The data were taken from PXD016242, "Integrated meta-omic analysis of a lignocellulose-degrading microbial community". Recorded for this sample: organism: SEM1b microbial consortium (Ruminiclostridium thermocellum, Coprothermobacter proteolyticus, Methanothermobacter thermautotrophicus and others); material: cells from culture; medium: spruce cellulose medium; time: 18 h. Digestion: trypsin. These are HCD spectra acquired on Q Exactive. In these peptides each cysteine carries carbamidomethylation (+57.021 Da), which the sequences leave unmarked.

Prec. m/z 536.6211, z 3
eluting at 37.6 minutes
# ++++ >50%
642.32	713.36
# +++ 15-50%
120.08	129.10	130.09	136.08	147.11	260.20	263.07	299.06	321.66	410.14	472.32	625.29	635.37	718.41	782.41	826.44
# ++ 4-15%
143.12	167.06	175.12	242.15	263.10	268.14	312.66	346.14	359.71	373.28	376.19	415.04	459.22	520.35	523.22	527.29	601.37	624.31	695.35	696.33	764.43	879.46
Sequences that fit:
1. QRIEDALM(ox)DFLLK (0.99)
Molecular formula: C71H118N18O22S
Theoretical neutral mass: 1606.8389 Da
Explained intensity: 76%
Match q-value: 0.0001
Measured neutral mass: 1606.841 Da
Assignments: y1 (147.11), y2 (260.20), y3 (373.28), y4 (520.35), y5 (635.37), y6 (782.41), b4 (527.29), b5 (642.32), b5(2+) (321.66), b6 (713.36), b7 (826.44), y1-H2O (129.10), y1-NH3 (130.09), y6-CH4SO (718.41), b2-NH3 (268.14), b5-H2O (624.31), b5-NH3 (625.29), b5-H2O(2+) (312.66), b6-H2O (695.35), b6-NH3 (696.33), int. M(ox)D (263.07), int. DF (263.10), int. DFL (376.19), int. M(ox)DF (410.14), int. LM(ox)DF (523.22), Imm-F (120.08)